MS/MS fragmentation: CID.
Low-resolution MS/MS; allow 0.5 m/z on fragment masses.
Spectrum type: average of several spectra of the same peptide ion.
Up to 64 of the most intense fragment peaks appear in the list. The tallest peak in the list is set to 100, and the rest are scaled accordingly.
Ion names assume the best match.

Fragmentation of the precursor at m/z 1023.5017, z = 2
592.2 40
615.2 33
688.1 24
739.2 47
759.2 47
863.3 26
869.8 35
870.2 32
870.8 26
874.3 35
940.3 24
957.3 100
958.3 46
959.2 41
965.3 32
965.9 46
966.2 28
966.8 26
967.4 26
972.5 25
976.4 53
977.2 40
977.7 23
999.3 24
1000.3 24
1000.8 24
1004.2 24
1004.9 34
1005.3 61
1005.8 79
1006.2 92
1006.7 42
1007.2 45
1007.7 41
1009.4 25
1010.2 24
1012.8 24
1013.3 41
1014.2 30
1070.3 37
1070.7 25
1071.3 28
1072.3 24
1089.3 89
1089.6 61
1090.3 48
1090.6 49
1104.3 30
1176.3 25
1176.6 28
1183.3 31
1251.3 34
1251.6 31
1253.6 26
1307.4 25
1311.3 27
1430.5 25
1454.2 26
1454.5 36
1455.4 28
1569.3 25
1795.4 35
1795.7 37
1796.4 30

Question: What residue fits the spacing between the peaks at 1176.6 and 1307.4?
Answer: A difference of 130.8 is observed; it matches methionine (M), residue mass 131.0.

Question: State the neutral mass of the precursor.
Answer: The m/z less the proton mass (1.00728), all multiplied by 2, is 2044.989 Da.

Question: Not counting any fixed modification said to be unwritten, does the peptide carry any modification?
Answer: Nope.

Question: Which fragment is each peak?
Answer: y6 592.2, y7 739.2, b7 863.3, y8 870.2, y9-17 940.3, y9 957.3, y9+i 958.3, b8 976.4, y10 1070.3, b9 1089.3, b10 1176.6, y11 1183.3, b11 1307.4, y12 1311.3, b12 1454.5, b12+i 1455.4, y16 1795.7

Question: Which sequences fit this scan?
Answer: LHNIEQQLLSMFGDTDGK (99%)